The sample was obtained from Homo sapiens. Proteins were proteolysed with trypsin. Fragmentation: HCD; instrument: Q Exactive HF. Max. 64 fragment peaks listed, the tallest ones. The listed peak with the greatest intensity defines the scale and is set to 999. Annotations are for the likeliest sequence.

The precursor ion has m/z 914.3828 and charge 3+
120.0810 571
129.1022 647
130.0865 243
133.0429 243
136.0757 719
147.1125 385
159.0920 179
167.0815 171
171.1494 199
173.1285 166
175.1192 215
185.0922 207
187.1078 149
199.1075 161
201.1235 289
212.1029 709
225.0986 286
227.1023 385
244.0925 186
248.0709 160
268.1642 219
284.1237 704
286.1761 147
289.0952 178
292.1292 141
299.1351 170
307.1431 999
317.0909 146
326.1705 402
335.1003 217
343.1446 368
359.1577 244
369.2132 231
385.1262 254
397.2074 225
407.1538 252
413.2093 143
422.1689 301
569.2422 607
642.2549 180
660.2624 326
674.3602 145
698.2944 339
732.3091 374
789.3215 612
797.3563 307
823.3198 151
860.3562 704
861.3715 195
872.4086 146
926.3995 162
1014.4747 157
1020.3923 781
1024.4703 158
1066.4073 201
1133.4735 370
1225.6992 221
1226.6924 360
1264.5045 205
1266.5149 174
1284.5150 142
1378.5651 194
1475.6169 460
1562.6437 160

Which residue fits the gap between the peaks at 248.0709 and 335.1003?
Observed 87.0294, residue mass 87.0320, matched to serine (S).

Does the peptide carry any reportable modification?
Yes, it carries carbamidomethylation on C1, carbamidomethylation on C17 and carbamidomethylation on C23.

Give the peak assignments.
147.1125  y1 +K
307.1431  y2 +C[+57.0215]
422.1689  y3 +D
569.2422  y4 +F
732.3091  y5 +Y
789.3215  y6 +G
860.3562  y7 +A
1020.3923  y8 +C[+57.0215]
1133.4735  y9 +L
1264.5045  y10 +M
1378.5651  y11 +N
1475.6169  y12 +P
1562.6437  y13 +S
248.0709  b2 +C[+57.0215]S
335.1003  b3 +S
660.2624  b6 +PEV
823.3198  b7 +Y
1066.4073  b10 +GAD
1266.5149  b12 +IS
129.1022  y1-H2O
130.0865  y1-NH3
317.0909  b3-H2O
642.2549  b6-H2O
133.0429  a1
167.0815  internal SP-H2O
173.1285  internal IS-CO
185.0922  internal SP
199.1075  internal PE-CO
201.1235  internal IS
212.1029  internal PN
227.1023  internal PE
244.0925  internal GAD
289.0952  internal C[+57.0215]AG
292.1292  internal YGA
299.1351  internal SPN
326.1705  internal PEV
343.1446  internal PNM
407.1538  internal YGAD
120.0810  imm(F)
136.0757  imm(Y)

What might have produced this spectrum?
#1 C[+57.0215]SSPEVYGADISPNMLC[+57.0215]AGYFDC[+57.0215]K, probability 99%